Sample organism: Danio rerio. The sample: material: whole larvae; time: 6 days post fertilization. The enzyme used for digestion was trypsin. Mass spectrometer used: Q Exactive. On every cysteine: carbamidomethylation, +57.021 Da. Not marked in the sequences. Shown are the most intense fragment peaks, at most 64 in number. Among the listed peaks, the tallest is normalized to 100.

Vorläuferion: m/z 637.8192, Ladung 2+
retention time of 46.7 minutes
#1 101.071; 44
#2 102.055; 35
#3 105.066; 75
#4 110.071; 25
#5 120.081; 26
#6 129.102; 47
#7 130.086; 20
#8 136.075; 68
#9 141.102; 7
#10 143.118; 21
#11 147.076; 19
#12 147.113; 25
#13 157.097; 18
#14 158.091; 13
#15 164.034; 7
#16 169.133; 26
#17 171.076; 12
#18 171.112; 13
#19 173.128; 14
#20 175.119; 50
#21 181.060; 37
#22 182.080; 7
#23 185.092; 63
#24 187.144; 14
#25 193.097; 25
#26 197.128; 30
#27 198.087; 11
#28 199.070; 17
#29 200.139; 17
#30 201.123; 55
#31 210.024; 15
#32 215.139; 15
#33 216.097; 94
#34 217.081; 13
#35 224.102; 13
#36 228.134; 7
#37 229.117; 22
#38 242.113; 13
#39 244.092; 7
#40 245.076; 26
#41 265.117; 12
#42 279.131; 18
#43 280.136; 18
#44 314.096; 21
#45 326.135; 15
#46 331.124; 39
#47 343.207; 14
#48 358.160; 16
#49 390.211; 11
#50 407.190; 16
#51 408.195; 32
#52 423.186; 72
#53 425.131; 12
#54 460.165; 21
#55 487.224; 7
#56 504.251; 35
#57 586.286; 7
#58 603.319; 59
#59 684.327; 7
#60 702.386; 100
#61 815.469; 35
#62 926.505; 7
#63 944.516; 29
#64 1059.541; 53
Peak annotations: {"y1": 175.119, "y3": 390.211, "y4": 504.251, "y5": 603.319, "y6": 702.386, "y7": 815.469, "y8": 944.516, "y9": 1059.541, "b2": 216.097, "b3": 331.124, "b4": 460.165, "y1-NH3": 158.091, "y4-NH3": 487.224, "y8-H2O": 926.505, "b2-H2O": 198.087, "b2-NH3": 199.070, "b3-NH3": 314.096, "DEI internal": 358.160, "immonium Q": 101.071, "immonium E": 102.055}
Call: SQDEIVVNSQR (0.99)
Chemical formula: C51H87N17O21 | Calculated mass: 1273.6262 Da | Precursor mass error: -1.9 ppm | Explained intensity: 41% | Bonds covered: 8 of 10 | From protein: Collagen alpha-1(XII) chain (col12a1b, A0A8M6YUY1) | Position in protein: 1313-1323 | Precursor neutral mass: 1273.624 Da